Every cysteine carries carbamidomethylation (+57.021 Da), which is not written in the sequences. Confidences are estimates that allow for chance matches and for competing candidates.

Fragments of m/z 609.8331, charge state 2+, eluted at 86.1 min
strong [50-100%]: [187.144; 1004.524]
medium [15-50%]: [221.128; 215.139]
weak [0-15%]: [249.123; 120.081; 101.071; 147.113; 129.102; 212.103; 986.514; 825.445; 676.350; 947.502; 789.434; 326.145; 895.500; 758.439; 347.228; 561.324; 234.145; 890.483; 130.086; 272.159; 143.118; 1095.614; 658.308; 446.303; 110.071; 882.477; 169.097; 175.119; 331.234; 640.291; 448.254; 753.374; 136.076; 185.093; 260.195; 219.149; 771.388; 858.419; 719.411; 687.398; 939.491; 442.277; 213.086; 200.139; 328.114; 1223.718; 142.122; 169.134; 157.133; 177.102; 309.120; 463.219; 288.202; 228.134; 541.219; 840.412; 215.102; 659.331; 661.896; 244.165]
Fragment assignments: 129.102 [y1-H2O]; 130.086 [y1-NH3]; 147.113 [y1]; 187.144 [a2]; 215.102 [int DV]; 215.139 [b2]; 228.134 [int IGG]; 234.145 [y2]; 244.165 [a3]; 272.159 [b3]; 347.228 [y3]; 561.324 [y5]; 676.350 [y6]; 789.434 [y7]; 890.483 [y8]; 947.502 [y9]; 986.514 [y10-H2O]; 1004.524 [y10]
Interpretation: TIGGTLDDVLSK - 0.99
PTMs: none
Elemental formula: C52H91N13O20
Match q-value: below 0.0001
Probable second peptide in the scan: TFVDPNNPDDVKTVHALQDAIK (4+), giving 249.123 [b2]; 260.195 [y2]; 331.234 [y3]; 463.219 [b4]; 687.398 [y6]; 758.439 [y7]; 895.500 [y8]; 1095.614 [y10]

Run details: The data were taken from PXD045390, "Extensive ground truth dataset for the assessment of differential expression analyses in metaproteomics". Proteins were digested with trypsin. Instrument and fragmentation method: Orbitrap Exploris 480, HCD.